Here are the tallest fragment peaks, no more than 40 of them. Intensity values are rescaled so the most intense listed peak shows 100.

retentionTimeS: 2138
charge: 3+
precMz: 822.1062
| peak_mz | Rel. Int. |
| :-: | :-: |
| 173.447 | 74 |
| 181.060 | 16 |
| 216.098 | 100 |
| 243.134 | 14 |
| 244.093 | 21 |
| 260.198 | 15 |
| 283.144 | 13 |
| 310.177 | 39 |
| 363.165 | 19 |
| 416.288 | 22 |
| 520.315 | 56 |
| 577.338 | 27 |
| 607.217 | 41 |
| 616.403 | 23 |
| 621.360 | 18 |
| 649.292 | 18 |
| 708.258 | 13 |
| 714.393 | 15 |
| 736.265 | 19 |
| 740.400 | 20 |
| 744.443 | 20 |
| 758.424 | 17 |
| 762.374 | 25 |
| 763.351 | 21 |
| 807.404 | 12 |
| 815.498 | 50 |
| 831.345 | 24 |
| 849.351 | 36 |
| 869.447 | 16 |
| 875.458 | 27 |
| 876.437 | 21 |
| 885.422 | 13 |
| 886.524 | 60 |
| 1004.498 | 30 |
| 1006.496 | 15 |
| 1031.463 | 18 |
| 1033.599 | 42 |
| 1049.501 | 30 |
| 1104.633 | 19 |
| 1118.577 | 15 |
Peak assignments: {"260.198": "y2", "416.288": "y4", "616.403": "y6", "649.292": "b5", "762.374": "b6", "815.498": "y8", "875.458": "b7", "886.524": "y9", "1004.498": "b8", "1033.599": "y10", "1104.633": "y11"}
Rank 1: LKDM(+31.99)ELIELNEAFAAQSLGVIK 0.85
Mods: dioxidation on M4 | Calculated mass: 2463.2931 Da | Intensity explained: 30% | Backbone bonds with an ion: 11 of 21 | Taxon: Fusobacterium nucleatum | Residues whose order the peaks leave open: L1-E5, L9-E11, A15-Q16, S17-L18, G19-V20, I21-K22

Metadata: Species sampled: Fusobacterium nucleatum subsp. nucleatum ATCC 23726. Experimental condition: strain: ATCC 23726. Proteolysis: trypsin. Run on Orbitrap Fusion, fragmented with HCD.